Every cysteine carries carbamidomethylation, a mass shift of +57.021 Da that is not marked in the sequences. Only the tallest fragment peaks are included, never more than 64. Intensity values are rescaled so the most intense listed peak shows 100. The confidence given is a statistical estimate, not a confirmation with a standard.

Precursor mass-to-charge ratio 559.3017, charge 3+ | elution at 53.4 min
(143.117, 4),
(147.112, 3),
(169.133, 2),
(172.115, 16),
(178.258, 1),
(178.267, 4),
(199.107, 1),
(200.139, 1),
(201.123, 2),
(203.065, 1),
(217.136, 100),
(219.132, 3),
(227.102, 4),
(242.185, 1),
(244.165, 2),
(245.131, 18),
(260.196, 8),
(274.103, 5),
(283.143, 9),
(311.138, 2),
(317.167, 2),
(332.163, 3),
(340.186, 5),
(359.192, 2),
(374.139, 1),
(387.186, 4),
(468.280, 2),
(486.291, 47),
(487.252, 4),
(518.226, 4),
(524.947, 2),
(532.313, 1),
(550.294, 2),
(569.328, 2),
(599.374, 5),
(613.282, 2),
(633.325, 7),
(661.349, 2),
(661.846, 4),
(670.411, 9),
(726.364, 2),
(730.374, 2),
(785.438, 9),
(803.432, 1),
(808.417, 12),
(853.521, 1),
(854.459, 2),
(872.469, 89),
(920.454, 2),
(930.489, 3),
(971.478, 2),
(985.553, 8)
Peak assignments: 147.112 y(1); 260.196 y(2); 633.325 y(5); 317.167 y(5)²⁺; 803.432 y(7); 242.185 b(2); 468.280 b(4); 930.489 b(8); 569.328 y(5)-CH4SO
Candidate: LKPEYLEGLPEM(ox)LK
Confidence: 0.90
Monoisotopic mass: 1674.8902 Da
Precursor error: -4.2 ppm
Share of listed intensity explained: 7%
Cleavages seen: 7 of 13
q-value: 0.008
Protein match: Glutathione S-transferase (GSTM2, A0A096NEX4)
Location: 123-136
Observed mass: 1674.883 Da
Order not fixed by the main ion series: L1-K2, P3-E4, Y5-E7, P10-M12
Further peaks fit a co-eluting peptide: MISDAIPELK (2+), giving 245.131 b(2); 332.163 b(3); 486.291 y(4); 518.226 b(5); 599.374 y(5); 670.411 y(6); 785.438 y(7); 872.469 y(8); 985.553 y(9)

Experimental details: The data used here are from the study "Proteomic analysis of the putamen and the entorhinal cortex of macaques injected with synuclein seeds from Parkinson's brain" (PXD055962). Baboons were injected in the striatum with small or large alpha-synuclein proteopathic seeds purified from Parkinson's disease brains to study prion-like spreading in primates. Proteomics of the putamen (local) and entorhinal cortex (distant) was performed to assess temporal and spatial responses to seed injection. Proteolysis was carried out with trypsin. The fragmentation method was HCD, and the measurements were made on Orbitrap Fusion Lumos.